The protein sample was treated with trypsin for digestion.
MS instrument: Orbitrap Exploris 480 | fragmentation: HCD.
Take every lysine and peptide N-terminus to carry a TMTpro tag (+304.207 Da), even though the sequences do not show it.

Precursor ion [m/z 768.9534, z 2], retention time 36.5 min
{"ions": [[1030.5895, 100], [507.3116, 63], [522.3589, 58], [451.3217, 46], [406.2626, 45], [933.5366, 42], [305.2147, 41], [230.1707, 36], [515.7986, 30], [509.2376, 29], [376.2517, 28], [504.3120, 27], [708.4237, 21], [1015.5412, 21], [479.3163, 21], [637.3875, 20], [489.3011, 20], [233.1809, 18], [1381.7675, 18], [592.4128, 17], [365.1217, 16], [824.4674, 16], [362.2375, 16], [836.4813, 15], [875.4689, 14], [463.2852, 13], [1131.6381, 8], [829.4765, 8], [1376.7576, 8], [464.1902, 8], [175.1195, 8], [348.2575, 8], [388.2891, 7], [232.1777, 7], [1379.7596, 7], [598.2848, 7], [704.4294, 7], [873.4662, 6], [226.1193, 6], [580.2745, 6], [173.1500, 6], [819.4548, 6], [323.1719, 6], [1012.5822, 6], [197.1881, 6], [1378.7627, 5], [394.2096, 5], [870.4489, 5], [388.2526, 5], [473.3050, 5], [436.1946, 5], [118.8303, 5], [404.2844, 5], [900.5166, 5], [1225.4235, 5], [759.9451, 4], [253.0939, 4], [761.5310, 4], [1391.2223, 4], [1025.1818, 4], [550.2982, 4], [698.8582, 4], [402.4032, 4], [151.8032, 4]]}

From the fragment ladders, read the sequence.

The precursor ion at m/z 768.9534 carries charge 2+, so its neutral mass is 1535.892 Da.

The y ions, taken from the C-terminus, build up from water plus a proton (19.018):
y1 451.3217: +432.3039 = K(+304.21)
y2 522.3589: +71.0372 = A
y3 637.3875: +115.0286 = D
y4 708.4237: +71.0362 = A
y5 836.4813: +128.0576 = Q
y6 933.5366: +97.0553 = P
y7 1030.5895: +97.0529 = P
y8 1131.6381: +101.0486 = T
The gap from the last y ion to the whole peptide (MH+) is 405.26, which corresponds to T with the terminal +304.21

b ions read from the N-terminal end; the starting point is a proton (1.007):
b1 406.2626: +405.2553 = T with the terminal +304.21
b2 507.3116: +101.0490 = T
b? 829.4765: +322.1649 = a gap (residues unknown)
b? 900.5166: +71.0401 = A
b? 1015.5412: +115.0246 = D
From the end of the b ladder to the whole peptide (MH+, less water): 503.35 = a gap that may be A + K(+304.21) (this step gives no order)

The peptide comes out as TTPPQADAK, calculated mass 1535.880 Da.

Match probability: 99%
Peak identities: 226.1193: int. PQ, 305.2147: cleaved tag, 323.1719: int. PPQ, 394.2096: int. PPQA, 406.2626: b1, 451.3217: y1, 479.3163: a2, 489.3011: b2-H2O, 507.3116: b2, 509.2376: int. PPQAD, 515.7986: y7++, 522.3589: y2, 580.2745: int. PPQADA, 637.3875: y3, 708.4237: y4, 759.9451: parent-H2O++, 819.4548: y5-NH3, 829.4765: b5, 836.4813: y5, 900.5166: b6, 933.5366: y6, 1012.5822: y7-H2O, 1015.5412: b7, 1030.5895: y7, 1131.6381: y8